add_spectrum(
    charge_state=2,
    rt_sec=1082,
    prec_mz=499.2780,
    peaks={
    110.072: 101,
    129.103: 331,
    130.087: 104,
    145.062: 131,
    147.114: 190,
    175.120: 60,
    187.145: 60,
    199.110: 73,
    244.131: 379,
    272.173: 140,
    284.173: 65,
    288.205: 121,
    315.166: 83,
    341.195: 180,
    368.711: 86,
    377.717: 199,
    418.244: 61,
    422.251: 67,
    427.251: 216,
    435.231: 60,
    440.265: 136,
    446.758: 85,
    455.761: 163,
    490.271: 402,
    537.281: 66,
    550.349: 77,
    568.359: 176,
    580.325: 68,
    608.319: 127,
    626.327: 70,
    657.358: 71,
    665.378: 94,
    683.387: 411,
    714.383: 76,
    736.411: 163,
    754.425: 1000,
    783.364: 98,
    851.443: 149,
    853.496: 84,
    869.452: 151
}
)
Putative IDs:
#1 SGVADKVGHK 0.99
PTMs: none
Elemental formula: C42H72N14O14
Calculated monoisotopic mass: 996.5352 Da
Explained intensity: 82%
Bonds covered: 9 of 9
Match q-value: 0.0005
Organism: Acididesulfobacillus acetoxydans
Peptide ends: one end was not made by the enzyme
Stretches of unproven order: none
Fragment assignments: imm H 110.072, y1-H2O 129.103, y1-NH3 130.087, b2 145.062, y1 147.114, b3 244.131, y2 284.173, b4 315.166, y3 341.195, y7-H2O(2+) 368.711, y7(2+) 377.717, y8-H2O(2+) 418.244, y4-H2O 422.251, y8(2+) 427.251, y4 440.265, y9-H2O(2+) 446.758, y9(2+) 455.761, parent-H2O(2+) 490.271, y5 568.359, b7 657.358, y6-H2O 665.378, y6 683.387, b8 714.383, y7-H2O 736.411, y7 754.425, b9 851.443, y8 853.496

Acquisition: The origin of the sample is Acididesulfobacillus acetoxydans. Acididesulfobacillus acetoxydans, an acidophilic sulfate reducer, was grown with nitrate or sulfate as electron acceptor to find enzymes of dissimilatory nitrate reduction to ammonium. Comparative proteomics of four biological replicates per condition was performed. Recorded for this sample: strain: DSM 29876; material: cells; medium: anoxic basal medium with glycerol and yeast extract; time: mid-exponential phase; treatment: nitrate as electron acceptor (20 mM nitrate). Protein digestion was performed with trypsin. Setup: Orbitrap Exploris 480, HCD.